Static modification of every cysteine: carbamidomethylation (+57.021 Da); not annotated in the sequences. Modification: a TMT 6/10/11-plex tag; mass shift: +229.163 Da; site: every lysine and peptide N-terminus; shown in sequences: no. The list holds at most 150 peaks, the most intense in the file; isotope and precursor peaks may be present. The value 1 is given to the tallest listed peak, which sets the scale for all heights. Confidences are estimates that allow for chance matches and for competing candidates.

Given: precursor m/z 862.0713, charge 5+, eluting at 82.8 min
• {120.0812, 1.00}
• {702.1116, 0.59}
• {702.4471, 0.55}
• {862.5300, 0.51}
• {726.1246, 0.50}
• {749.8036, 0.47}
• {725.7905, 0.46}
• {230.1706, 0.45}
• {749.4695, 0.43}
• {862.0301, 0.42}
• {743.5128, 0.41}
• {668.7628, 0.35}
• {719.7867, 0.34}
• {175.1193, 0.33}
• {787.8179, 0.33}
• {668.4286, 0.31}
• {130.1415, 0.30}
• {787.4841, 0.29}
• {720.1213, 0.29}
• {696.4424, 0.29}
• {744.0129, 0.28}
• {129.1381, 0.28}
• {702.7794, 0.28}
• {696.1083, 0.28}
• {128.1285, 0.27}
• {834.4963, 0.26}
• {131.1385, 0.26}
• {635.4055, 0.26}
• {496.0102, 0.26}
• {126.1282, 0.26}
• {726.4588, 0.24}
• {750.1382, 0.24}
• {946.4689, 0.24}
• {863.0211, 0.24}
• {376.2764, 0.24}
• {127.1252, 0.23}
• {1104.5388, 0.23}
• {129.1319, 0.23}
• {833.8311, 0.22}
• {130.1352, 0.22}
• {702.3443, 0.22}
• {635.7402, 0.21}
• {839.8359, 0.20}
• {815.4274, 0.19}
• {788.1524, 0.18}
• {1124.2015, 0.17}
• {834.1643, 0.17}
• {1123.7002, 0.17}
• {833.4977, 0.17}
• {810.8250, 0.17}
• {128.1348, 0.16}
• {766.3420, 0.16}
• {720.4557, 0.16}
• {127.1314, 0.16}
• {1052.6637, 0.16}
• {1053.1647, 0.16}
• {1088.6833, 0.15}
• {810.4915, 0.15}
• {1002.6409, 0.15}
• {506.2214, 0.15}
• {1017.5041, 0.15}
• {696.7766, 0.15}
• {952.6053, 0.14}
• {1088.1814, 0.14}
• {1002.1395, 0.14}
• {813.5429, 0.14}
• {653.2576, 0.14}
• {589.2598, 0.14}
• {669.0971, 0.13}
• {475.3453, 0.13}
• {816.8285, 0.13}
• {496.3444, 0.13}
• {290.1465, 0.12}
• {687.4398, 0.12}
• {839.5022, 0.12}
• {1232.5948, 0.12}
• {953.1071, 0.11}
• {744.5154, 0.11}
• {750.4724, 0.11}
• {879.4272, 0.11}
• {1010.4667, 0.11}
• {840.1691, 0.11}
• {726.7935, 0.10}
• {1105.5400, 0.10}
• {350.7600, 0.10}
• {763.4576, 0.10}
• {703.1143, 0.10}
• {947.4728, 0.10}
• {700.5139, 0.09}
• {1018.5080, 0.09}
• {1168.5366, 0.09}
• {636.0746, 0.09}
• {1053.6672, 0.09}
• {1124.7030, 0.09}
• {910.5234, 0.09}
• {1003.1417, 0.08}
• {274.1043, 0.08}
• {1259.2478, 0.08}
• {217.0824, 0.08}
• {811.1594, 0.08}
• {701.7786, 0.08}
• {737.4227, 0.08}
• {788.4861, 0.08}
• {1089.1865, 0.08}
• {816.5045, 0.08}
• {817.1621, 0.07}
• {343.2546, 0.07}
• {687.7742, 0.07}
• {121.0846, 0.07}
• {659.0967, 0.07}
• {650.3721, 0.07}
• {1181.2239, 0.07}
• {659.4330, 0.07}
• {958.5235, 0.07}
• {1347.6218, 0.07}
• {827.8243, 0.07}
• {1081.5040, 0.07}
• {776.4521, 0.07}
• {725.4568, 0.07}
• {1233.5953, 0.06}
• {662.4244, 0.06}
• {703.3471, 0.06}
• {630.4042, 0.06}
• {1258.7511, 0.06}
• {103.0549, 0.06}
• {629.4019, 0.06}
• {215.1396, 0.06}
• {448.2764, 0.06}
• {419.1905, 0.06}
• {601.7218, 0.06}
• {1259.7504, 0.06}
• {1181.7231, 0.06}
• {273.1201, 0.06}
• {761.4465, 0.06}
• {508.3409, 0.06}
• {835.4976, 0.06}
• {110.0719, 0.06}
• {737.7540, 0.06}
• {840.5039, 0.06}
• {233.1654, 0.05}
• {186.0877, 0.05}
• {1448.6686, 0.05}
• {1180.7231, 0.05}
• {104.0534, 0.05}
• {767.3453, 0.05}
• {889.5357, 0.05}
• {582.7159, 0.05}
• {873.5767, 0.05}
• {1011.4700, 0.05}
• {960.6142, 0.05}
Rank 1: LKPAFIKPYGTVTAANSSFLTDGASAMLIM(+15.99)SEDR (firm, 99%)
PTMs: oxidation on M30
Molecular formula: C184[13C]12H316N43[15N]3O57S2
Error: +4.7 ppm
Share of listed intensity explained: 72%
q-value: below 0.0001
Source protein: Trifunctional enzyme subunit beta, mitochondrial (Hadhb, Q99JY0)
Protein positions: 293-326
Taxon: Mus musculus
Neutral mass: 4305.320 Da
Marked peaks:
- 175.1193: y1
- 290.1465: y2
- 419.1905: y3
- 506.2214: y4
- 653.2576: y5
- 766.3420: y6
- 879.4272: y7
- 1010.4667: y8
- 1081.5040: y9
- 1168.5366: y10
- 343.2546: b1
- 700.5139: b2
- 350.7600: b2 2+
- 508.3409: b5 2+
- 743.5128: b7 2+
- 496.0102: b7 3+
- 873.5767: b9 2+
- 582.7159: b9 3+
- 601.7218: b10 3+
- 952.6053: b11 2+
- 635.4055: b11 3+
- 1002.1395: b12 2+
- 668.4286: b12 3+
- 1052.6637: b13 2+
- 702.1116: b13 3+
- 1088.1814: b14 2+
- 725.7905: b14 3+
- 1123.7002: b15 2+
- 749.4695: b15 3+
- 1180.7231: b16 2+
- 787.4841: b16 3+
- 273.1201: y2-NH3
- 589.2598: y5-CH4SO
- 702.3443: y6-CH4SO
- 815.4274: y7-CH4SO
- 946.4689: y8-CH4SO
- 1017.5041: y9-CH4SO
- 1104.5388: y10-CH4SO
- 1232.5948: y12-CH4SO
- 1347.6218: y13-CH4SO
- 1448.6686: y14-CH4SO
- 1258.7511: b18-H2O 2+
- 186.0877: int AN
- 215.1396: int LT
- 217.0824: int TD
- 274.1043: int TDG
- 104.0534: imm(M)
- 120.0812: imm(F)
- 230.1706: cleaved tag
- 126.1282: reporter ion
- 127.1252: reporter ion
- 127.1314: reporter ion
- 128.1285: reporter ion
- 128.1348: reporter ion
- 129.1319: reporter ion
- 129.1381: reporter ion
- 130.1352: reporter ion
- 130.1415: reporter ion
- 131.1385: reporter ion
- 121.0846: imm(F) iso1
- 496.3444: b7 3+ iso1
- 635.7402: b11 3+ iso1
- 636.0746: b11 3+ iso2
- 668.7628: b12 3+ iso1
- 669.0971: b12 3+ iso2
- 702.4471: b13 3+ iso1
- 702.7794: b13 3+ iso2
- 703.1143: b13 3+ iso3
- 726.1246: b14 3+ iso1
- 726.4588: b14 3+ iso2
- 726.7935: b14 3+ iso3
- 744.0129: b7 2+ iso1
- 744.5154: b7 2+ iso2
- 749.8036: b15 3+ iso1
- 750.1382: b15 3+ iso2
- 750.4724: b15 3+ iso3
- 767.3453: y6 iso1
- 787.8179: b16 3+ iso1
- 788.1524: b16 3+ iso2
- 788.4861: b16 3+ iso3
- 947.4728: y8-CH4SO iso1
- 953.1071: b11 2+ iso1
- 1002.6409: b12 2+ iso1
- 1003.1417: b12 2+ iso2
- 1011.4700: y8 iso1
- 1018.5080: y9-CH4SO iso1
- 1053.1647: b13 2+ iso1
- 1053.6672: b13 2+ iso2
- 1088.6833: b14 2+ iso1
- 1089.1865: b14 2+ iso2
- 1105.5400: y10-CH4SO iso1
- 1124.2015: b15 2+ iso1
- 1124.7030: b15 2+ iso2
- 1181.2239: b16 2+ iso1
- 1181.7231: b16 2+ iso2
- 1233.5953: y12-CH4SO iso1
- 1259.2478: b18-H2O 2+ iso1
- 1259.7504: b18-H2O 2+ iso2

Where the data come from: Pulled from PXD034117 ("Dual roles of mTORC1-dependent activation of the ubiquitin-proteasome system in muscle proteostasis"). The sample under study is from Mus musculus. Sample conditions: material: skeletal muscle. Digestion: trypsin. Run on Q Exactive HF.